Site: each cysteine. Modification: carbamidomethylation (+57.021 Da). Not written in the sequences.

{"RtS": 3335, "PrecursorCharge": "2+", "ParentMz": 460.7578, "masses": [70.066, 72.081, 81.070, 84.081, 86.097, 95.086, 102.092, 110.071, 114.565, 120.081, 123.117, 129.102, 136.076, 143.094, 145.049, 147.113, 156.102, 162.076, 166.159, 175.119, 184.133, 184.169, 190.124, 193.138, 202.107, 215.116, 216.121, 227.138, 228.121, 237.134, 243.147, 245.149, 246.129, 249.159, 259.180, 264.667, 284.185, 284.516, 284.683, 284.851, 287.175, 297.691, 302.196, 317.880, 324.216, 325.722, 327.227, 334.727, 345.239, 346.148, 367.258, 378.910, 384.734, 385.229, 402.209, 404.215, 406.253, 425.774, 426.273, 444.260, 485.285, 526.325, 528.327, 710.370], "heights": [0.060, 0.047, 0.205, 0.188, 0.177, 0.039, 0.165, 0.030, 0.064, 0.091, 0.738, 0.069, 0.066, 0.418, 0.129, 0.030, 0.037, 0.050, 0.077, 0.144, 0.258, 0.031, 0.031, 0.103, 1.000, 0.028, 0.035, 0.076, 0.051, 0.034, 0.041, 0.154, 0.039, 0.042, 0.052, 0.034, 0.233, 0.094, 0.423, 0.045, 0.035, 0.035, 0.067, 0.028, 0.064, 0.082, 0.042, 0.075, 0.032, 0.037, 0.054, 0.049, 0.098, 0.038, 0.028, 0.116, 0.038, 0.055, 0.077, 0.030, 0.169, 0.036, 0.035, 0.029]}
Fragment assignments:
m/z 147.113: y1
m/z 710.370: y6
m/z 404.215: y7++
m/z 129.102: y1-H2O
m/z 70.066: immonium P
m/z 84.081: immonium K-NH3
m/z 86.097: immonium L/I
m/z 120.081: immonium F
Peptide: LPDTLFSK [0.90]
Modifications: none
Chemical formula: C43H69N9O13
Calculated monoisotopic mass: 919.5015 Da
Precursor error: -0.5 ppm
Share of listed intensity explained: 11%
Backbone bonds with an ion: 3 of 7
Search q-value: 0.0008
Source protein: PH domain leucine-rich repeat-containing protein phosphatase 2 (Phlpp2, Q8BXA7)
Organism: Mus musculus

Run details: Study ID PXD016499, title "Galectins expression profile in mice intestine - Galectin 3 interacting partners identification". Sampled organism(s): Mus musculus. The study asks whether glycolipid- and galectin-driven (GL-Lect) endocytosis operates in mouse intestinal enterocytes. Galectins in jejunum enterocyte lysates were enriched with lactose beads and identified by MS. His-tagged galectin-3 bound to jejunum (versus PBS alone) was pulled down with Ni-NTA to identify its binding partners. The digest was prepared with trypsin. Note that fragmentation was by HCD.